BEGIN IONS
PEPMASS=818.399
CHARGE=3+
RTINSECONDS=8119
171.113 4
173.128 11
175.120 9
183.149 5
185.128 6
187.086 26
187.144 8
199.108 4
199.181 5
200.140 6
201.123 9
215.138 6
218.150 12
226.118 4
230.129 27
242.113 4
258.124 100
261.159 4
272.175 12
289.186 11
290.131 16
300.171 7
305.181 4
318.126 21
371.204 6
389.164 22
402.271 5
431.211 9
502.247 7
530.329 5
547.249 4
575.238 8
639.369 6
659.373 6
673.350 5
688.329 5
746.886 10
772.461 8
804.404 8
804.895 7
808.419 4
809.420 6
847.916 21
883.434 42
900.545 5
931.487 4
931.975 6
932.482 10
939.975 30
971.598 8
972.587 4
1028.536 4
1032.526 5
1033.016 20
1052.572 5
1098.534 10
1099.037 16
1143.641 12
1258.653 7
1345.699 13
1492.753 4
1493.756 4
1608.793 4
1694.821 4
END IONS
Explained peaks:
218.150	y2
289.186	y3
402.271	y4
530.329	y5
659.373	y6
772.461	y7
900.545	y8
971.598	y9
1143.641	y11
1258.653	y12
1345.699	y13
673.350	y13++
1492.753	y14
746.886	y14++
804.404	y15++
1694.821	y16
847.916	y16++
883.434	y17++
939.975	y18++
1033.016	y19++
1098.534	y20++
258.124	b2
389.164	b3
575.238	b4
688.329	b5
200.140	y2-H2O
201.123	y2-NH3
230.129	a2
547.249	a4
185.128	internal LA
272.175	internal WL-CO
290.131	internal WM-CO
300.171	internal WL
318.126	internal WM
431.211	internal MWL
502.247	internal MWLA
1099.037	y20++ M+1
1493.756	y14 M+1
Putative peptide: AWMWLASDFSDGDAKLEQLAAK
Confidence in the match: 99%
Chemical formula: C111H165N27O34S
Explained intensity: 76%
Bonds covered: 18 of 21
Order not shown by the fragments: A1-W2, G12-D13, A21-K22

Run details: Species in the dataset: Homo sapiens and Mus musculus. Digestion of the proteins employed trypsin. Measured on Q Exactive.